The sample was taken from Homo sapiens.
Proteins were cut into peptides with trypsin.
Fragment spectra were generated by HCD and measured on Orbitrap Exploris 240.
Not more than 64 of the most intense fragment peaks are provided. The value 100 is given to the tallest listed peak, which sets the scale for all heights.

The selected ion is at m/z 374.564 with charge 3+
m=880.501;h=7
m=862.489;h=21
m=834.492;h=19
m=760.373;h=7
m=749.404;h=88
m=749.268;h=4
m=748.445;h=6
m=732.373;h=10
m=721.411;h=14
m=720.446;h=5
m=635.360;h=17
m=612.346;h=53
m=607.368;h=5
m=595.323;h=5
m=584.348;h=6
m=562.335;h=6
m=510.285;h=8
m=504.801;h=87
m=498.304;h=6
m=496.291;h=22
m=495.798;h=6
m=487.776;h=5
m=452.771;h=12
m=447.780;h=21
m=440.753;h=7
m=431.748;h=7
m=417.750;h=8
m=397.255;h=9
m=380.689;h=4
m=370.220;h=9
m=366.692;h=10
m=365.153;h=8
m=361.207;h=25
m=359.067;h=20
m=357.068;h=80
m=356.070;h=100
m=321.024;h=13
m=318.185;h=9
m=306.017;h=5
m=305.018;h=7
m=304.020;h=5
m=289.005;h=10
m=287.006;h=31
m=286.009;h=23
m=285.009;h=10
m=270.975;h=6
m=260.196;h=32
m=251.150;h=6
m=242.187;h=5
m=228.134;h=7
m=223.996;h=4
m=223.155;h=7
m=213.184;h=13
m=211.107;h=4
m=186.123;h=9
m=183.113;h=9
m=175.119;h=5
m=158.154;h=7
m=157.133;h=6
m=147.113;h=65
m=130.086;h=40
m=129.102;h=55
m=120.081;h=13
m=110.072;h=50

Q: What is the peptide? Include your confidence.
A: INVRIEHIK - 0.99

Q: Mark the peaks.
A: y1 at 147.113, y2 at 260.196, y3 at 397.255, y7(2+) at 447.780, y8(2+) at 504.801, b2 at 228.134, b7 at 862.489, b7(2+) at 431.748, y1-18 at 129.102, y1-17 at 130.086, y2-18 at 242.187, y8-18(2+) at 495.798, y8-17(2+) at 496.291, b2-17 at 211.107, a7 at 834.492, int. NVR at 370.220, int. VRIE at 498.304, imm(H) at 110.072

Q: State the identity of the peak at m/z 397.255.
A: m/z 397.255 is identified as y3, representing the last 3 residues (HIK), charge 1+.

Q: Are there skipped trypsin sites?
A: Missed after R4; count 1.